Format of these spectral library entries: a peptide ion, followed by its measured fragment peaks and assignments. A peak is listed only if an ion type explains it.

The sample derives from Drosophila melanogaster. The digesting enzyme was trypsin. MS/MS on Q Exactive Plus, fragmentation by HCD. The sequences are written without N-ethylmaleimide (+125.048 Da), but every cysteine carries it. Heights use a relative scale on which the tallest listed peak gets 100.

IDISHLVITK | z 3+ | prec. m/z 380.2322
84.081 8 immonium K-NH3
86.097 100 immonium L/I
110.072 6 immonium H
129.103 11 y1-H2O
130.086 7 y1-NH3
147.113 11 y1
185.165 1 int. LV-CO
197.103 1 int. SH-CO
201.124 30 a2
213.160 1 int. LV
225.099 5 int. SH
229.118 8 b2
230.150 2 y2-H2O
248.161 11 y2
251.151 1 int. HL
338.182 3 int. ISH
350.219 1 int. HLV
355.732 8 y6^2
361.245 3 y3
390.243 1 y7-H2O^2
399.248 17 y7^2
437.250 4 int. SHLV
451.267 1 int. ISHL
453.209 2 int. DISH
455.790 5 y8^2
460.313 4 y4
504.299 2 y9-H2O^2
513.303 19 y9^2
538.298 2 a5
566.293 5 b5
573.397 7 y5
710.456 5 y6
778.446 2 b7
797.488 10 y7
Confidence: high

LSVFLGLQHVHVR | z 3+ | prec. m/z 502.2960
110.072 10 immonium H
120.081 73 immonium F
159.113 16 int. SV-CO
173.129 40 a2
175.119 32 y1
183.113 12 b2-H2O
187.108 12 int. SV
201.123 46 b2
219.149 25 int. VF-CO
233.165 22 int. FL-CO
247.144 21 int. VF
261.160 8 int. FL
274.187 12 y2
282.181 28 b3-H2O
318.181 13 int. FLG
324.190 15 y5^2
334.176 14 int. SVF
379.708 11 y6-NH3^2
388.221 9 y6^2
411.245 33 y3
444.763 17 y7^2
473.273 91 y8^2
510.315 24 y4
529.815 91 y9^2
594.834 5 y10-NH3^2
603.349 100 y10^2
647.374 44 y5
652.883 75 y11^2
687.392 6 y12-H2O^2
696.399 77 y12^2
775.432 29 y6
888.513 12 y7
945.537 49 y8
1058.619 18 y9
Confidence: high

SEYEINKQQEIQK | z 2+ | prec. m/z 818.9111
129.103 43 y1-H2O
136.076 37 immonium Y
147.113 27 y1
275.172 46 y2
509.187 44 b4
710.876 100 y11^2
773.416 30 y6
810.399 61 precursor-NH3^2
1015.551 25 y8
1128.632 32 y9
1249.575 29 b10
Confidence: high

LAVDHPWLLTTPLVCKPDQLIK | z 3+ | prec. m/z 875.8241
183.149 22 int. PL-CO
185.129 16 b2
211.144 26 int. PL
215.139 8 int. LT
260.197 17 y2
284.139 12 int. PW
310.212 14 int. PLV
341.146 7 int. PDQ
357.159 19 int. CK
397.224 16 int. PWL
454.229 14 int. PDQL
501.340 22 y4
508.289 36 a5
535.290 12 y8^2
536.283 59 b5
564.814 22 b10-H2O^2
567.313 10 int. PDQLI
584.824 19 y9^2
615.338 27 b11-H2O^2
663.864 11 b12-H2O^2
666.364 7 int. PLVCK
689.892 100 y11^2
695.409 8 y6-H2O
713.419 88 y6
740.416 16 y12^2
790.939 7 y13^2
819.415 15 b7
841.515 23 y7
869.817 8 precursor-H2O^3
932.498 48 b8
1045.587 92 b9
1063.062 9 b18^2
1063.563 13 b18^2 isotope
1069.571 83 y8
1127.094 7 b19^2
1128.620 34 b10-H2O
1146.631 20 b10
1168.640 57 y9
1183.635 9 b20^2
1229.668 45 b11-H2O
1247.679 47 b11
1281.725 19 y10
1378.778 92 y11
1457.816 20 b13
1479.826 14 y12
1556.885 21 b14
1580.873 12 y13
Confidence: high